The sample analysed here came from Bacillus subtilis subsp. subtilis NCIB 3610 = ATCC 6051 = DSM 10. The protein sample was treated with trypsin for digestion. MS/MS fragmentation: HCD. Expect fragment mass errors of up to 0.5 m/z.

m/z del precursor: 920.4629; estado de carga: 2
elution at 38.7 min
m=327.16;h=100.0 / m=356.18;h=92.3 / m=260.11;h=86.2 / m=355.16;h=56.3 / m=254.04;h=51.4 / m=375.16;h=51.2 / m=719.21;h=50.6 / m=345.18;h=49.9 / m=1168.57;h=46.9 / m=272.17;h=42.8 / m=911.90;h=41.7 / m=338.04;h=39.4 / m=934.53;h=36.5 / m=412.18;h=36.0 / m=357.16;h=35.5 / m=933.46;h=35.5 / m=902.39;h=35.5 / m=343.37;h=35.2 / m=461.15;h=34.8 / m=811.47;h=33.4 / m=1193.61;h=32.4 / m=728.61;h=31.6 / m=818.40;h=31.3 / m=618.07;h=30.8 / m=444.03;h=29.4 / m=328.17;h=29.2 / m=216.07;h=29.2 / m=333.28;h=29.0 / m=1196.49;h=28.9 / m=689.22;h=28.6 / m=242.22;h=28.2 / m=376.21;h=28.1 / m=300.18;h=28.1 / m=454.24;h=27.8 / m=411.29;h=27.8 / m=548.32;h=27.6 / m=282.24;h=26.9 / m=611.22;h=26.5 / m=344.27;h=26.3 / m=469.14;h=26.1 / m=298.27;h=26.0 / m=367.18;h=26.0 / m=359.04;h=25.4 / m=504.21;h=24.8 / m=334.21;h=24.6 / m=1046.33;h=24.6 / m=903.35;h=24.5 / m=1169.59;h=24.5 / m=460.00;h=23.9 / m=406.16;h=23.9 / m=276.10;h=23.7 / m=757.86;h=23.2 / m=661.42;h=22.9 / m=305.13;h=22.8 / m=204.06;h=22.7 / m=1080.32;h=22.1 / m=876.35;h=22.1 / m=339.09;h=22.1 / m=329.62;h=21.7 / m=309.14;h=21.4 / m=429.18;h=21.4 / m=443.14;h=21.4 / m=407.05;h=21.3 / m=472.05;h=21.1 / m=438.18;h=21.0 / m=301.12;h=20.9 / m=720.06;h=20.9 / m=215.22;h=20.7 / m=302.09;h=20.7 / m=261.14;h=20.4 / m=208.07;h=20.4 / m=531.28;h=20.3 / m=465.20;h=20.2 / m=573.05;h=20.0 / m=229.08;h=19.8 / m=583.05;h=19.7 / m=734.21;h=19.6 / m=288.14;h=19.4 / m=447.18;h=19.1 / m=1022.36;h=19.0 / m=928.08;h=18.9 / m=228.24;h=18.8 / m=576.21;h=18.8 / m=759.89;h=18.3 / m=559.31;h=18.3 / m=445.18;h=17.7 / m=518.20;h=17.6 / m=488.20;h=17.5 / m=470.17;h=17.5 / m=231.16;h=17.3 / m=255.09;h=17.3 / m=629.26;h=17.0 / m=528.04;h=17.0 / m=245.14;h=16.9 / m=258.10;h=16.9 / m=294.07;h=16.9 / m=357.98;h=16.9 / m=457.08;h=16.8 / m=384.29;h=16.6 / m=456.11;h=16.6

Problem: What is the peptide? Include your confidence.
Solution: AFKNGEFIDVTNEDLK (high, 99%)

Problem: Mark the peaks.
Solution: y2 (260.11), y3 (375.16), y6 (719.21), y8 (933.46), b4 (461.15), y14++ (811.47), y10 (1193.61), y7 (818.40), y5 (618.07), b4-NH3 (444.03), y2-H2O (242.22), y4 (504.21), y9 (1046.33), b4-H2O (443.14), y6 M+1 (720.06), b9 (1022.36), b5 (518.20), b6-H2O (629.26)

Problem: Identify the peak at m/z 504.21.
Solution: What appears at m/z 504.21 is y4, namely the last 4 residues (EDLK), charge 1+.

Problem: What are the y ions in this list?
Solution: y2, y3, y4, y5, y6, y7, y8, y9, y10 and y14.

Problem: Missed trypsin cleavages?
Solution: The count is 1, after K3.